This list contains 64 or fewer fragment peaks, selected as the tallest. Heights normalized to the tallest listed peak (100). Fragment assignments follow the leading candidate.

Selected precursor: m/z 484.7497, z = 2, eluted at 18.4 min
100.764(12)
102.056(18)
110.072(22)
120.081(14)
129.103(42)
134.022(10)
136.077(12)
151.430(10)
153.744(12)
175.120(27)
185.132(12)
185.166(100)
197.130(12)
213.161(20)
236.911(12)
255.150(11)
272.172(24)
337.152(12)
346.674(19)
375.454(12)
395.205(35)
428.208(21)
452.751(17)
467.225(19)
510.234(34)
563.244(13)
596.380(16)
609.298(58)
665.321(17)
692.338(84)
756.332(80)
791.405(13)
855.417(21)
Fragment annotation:
m/z 175.120: y1+
m/z 395.205: y3+
m/z 510.234: y4+
m/z 609.298: y5+
m/z 756.332: y6+
m/z 855.417: y7+
m/z 428.208: y7++
m/z 213.161: b2+
m/z 692.338: y6-CH4SO+
m/z 791.405: y7-CH4SO+
m/z 185.166: a2+
m/z 452.751: p-CH4SO++
m/z 136.077: Y immonium
Interpretation: IVM(ox)VDGYR (0.99)
Molecular formula: C42H69N11O13S; Share of listed intensity explained: 62%; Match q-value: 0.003; Protein: D-3-phosphoglycerate dehydrogenase (SAMN02745219_03140, A0A1M6LFM6); Order not shown by the fragments: G6-Y7

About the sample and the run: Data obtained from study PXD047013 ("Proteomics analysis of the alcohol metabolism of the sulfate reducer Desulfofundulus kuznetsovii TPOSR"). The sample derives from Desulfofundulus sp. TPOSR. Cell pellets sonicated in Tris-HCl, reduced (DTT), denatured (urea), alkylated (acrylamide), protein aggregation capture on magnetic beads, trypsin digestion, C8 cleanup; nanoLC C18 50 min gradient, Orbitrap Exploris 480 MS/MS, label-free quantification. The sample: strain: TPOSR (DSM 110707); genome: GCF_011393055.1; material: cells; treatment: lactate (20 mM) as electron donor; time: mid-exponential phase. Cleaved with trypsin. MS/MS on Orbitrap Exploris 480, fragmentation by HCD.